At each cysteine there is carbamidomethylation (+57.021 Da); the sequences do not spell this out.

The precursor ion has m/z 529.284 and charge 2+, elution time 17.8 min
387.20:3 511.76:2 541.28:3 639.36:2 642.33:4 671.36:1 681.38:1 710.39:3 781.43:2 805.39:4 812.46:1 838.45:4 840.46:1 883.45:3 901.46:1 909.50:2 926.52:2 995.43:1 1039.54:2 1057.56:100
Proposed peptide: MAGAALRPDR
Confidence in the match: very likely
Modified residues: none | Chemical formula: C43H76N16O13S | Intensity explained: 86% | From protein: 2'-5' RNA ligase family protein (CCNA_01713, A0A0H3C8S8) | Protein's organism: Caulobacter vibrioides | Stretches of unproven order: A2-R7, P8-D9
Fragment assignments:
387.20 3 y3
511.76 2 unknown
541.28 3 unknown
639.36 2 y5-NH3
642.33 4 unknown
671.36 1 b7
681.38 1 unknown
710.39 3 y6-NH3
781.43 2 y7-NH3
805.39 4 unknown
812.46 1 unknown
838.45 4 y8-NH3
840.46 1 unknown
883.45 3 b9
901.46 1 unknown
909.50 2 y9-NH3
926.52 2 y9
995.43 1 unknown
1039.54 2 unknown
1057.56 100 prec

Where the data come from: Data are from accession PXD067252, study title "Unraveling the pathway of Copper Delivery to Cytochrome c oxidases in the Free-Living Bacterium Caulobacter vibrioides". The sample is from Caulobacter vibrioides NA1000. Sample conditions: strain: NA1000; material: whole cells. Cleavage enzyme: trypsin. Mass spectrometer: timsTOF Pro.